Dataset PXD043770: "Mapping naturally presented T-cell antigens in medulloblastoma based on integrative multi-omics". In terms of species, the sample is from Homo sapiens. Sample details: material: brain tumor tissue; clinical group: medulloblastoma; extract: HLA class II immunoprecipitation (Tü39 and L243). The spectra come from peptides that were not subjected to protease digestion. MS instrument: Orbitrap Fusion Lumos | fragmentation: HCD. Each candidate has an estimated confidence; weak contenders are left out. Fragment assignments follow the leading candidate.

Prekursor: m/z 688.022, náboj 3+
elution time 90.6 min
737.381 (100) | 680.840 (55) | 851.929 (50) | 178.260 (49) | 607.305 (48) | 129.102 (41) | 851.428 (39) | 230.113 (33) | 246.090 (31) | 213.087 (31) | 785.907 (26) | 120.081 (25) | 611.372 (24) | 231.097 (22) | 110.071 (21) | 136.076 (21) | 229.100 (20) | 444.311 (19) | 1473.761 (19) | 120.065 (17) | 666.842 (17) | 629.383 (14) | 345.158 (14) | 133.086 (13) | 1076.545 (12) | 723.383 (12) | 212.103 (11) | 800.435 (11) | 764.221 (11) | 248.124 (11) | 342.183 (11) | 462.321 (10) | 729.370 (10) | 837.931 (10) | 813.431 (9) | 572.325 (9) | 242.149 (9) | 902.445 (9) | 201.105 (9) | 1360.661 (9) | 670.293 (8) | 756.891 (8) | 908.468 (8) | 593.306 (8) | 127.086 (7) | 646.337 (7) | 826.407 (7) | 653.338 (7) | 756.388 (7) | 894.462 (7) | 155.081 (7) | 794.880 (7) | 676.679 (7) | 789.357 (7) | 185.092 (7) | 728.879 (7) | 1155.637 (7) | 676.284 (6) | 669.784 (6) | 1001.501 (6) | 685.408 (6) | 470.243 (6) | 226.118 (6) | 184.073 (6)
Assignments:
120.07  y1
248.12  y2
246.09  b2
345.16  b3
572.33  b5
685.41  b6
800.44  b7
1076.55  b9
607.31  b10++
1360.66  b11
680.84  b11++
1473.76  b12
737.38  b12++
785.91  b13++
851.43  b14++
230.11  y2-H2O
231.10  y2-NH3
201.11  internal PM-CO
229.10  internal PM
242.15  internal LQ
342.18  internal LPM
470.24  internal PMLQ
110.07  immonium H
120.08  immonium F
851.93  b14++ 13C
Candidate sequences:
1) MNVKVLDFEHFLPMLQT (0.99)
Elemental formula: C95H148N22O25S2
Calculated mass: 2061.0427 Da
Bonds covered: 13 of 16
From protein: Myosin light polypeptide 6 (MYL6, P60660)